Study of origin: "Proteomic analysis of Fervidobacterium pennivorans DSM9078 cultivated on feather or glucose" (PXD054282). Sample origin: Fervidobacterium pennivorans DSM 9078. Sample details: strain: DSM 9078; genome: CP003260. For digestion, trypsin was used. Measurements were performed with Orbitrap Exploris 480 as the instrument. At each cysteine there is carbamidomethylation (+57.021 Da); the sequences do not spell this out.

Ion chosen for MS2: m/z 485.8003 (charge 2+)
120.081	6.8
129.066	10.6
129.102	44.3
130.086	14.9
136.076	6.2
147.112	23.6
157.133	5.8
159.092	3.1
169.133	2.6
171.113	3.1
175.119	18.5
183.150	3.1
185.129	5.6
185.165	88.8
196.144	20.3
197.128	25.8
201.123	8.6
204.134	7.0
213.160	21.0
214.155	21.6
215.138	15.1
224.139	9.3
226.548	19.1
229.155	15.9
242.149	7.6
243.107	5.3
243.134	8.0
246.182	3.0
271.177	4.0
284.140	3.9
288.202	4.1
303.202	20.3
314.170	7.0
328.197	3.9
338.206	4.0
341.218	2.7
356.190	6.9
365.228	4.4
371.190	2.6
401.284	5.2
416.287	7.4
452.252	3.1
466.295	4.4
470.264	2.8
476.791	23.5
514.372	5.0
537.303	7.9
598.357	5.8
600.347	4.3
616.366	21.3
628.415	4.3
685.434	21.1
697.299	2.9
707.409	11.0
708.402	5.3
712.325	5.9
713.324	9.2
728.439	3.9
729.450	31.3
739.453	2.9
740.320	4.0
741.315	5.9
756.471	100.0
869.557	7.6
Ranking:
* QILEAIGVK - possible
* QLLEAIGVK - possible
Leucine and isoleucine cannot be told apart here.
Measured neutral mass: 969.586 Da
Labelled peaks, assuming the first:
- 147.112: y1
- 246.182: y2
- 303.202: y3
- 416.287: y4
- 616.366: y6
- 729.450: y7
- 365.228: y7++
- 242.149: b2
- 129.102: y1-H2O
- 130.086: y1-NH3
- 229.155: y2-NH3
- 598.357: y6-H2O
- 224.139: b2-H2O
- 338.206: b3-NH3
- 537.303: b5-H2O
- 707.409: b7-H2O
- 214.155: a2
- 476.791: parent-H2O++
- 314.170: int. LEA
- 371.190: int. EAIG
Further peaks fit a co-eluting peptide: VIAGNIILR, charge 2, m/z 484.82; its peaks: y1 175.119, b2 213.160, y2 288.202, b4 341.218, y3 401.284, y4 514.372, y5 628.415, y6 685.434, y7 756.471, y8 869.557